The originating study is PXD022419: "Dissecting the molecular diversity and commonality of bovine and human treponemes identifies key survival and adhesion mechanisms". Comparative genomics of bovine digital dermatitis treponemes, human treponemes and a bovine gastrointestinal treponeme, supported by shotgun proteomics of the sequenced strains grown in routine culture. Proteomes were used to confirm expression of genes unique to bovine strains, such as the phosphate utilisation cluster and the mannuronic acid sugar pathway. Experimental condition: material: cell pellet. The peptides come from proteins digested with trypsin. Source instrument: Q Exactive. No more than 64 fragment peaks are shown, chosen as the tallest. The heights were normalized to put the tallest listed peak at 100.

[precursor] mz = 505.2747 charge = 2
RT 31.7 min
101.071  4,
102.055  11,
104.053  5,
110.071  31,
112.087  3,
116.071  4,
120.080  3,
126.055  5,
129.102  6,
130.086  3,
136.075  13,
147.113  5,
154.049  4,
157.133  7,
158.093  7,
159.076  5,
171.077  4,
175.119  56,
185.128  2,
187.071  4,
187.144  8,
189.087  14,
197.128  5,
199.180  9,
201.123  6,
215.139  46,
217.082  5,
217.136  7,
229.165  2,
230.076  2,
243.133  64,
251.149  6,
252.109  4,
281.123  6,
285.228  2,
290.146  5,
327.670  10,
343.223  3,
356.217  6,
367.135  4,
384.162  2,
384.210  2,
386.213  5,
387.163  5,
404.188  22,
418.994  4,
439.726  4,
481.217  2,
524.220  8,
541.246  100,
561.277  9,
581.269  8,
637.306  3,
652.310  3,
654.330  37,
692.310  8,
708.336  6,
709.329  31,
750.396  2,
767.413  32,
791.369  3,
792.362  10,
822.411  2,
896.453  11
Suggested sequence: LELIHNDR
Confidence: 99%
PTMs: none; Molecular formula: C43H72N14O14; Precursor mass error: -0.4 ppm; Intensity explained: 67%; Protein match: VOC domain-containing protein (HMPREF9195_01523, A0AA87NQT1); Residues: 52-59; Observed mass: 1008.535 Da; Order not shown by the fragments: none
Peak labels: 175.119 (y1), 290.146 (y2), 404.188 (y3), 541.246 (y4), 654.330 (y5), 327.670 (y5++), 767.413 (y6), 384.210 (y6++), 896.453 (y7), 243.133 (b2), 356.217 (b3), 158.093 (y1-NH3), 387.163 (y3-NH3), 524.220 (y4-NH3), 637.306 (y5-NH3), 439.726 (y7-H2O++), 215.139 (a2), 230.076 (int(ND)), 251.149 (int(IH)), 252.109 (int(HN)), 367.135 (int(HND)), 102.055 (E immonium), 110.071 (H immonium), 112.087 (R-NH3 immonium)